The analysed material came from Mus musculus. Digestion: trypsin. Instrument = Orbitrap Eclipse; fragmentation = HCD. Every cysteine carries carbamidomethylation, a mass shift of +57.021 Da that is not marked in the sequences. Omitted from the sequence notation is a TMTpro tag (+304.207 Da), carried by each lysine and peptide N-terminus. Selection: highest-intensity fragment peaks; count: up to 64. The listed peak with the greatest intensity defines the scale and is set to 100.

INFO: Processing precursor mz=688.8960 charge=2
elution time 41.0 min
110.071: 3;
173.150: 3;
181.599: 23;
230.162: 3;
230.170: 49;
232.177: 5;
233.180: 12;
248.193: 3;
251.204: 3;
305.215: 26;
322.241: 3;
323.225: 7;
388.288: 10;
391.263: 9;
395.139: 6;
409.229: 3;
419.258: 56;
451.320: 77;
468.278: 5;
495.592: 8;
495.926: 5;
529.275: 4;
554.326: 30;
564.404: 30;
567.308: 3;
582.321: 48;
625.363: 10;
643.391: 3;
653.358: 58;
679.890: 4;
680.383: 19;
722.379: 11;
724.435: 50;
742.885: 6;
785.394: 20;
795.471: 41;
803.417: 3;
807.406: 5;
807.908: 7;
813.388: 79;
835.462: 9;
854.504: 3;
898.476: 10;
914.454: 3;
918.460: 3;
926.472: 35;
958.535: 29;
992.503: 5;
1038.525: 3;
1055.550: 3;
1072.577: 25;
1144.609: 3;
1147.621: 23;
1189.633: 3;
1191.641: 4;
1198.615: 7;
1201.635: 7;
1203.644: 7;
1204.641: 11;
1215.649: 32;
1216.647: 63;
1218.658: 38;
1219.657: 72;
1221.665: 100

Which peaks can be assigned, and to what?
whole tag	305.215
a1	391.263
b1	419.258
y1	451.320
a3	625.363
b3	653.358
prec-H2O 2+	679.890
prec-NH3 2+	680.383
y4	724.435
a6	898.476
b6	926.472
y6	958.535

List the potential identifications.
NFSAAMK [90%]

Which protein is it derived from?
Protein SON (Son, Q9QX47), residues 2377 to 2383.

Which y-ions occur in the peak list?
y1, y4 and y6.

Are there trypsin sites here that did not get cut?
Missed sites: 0.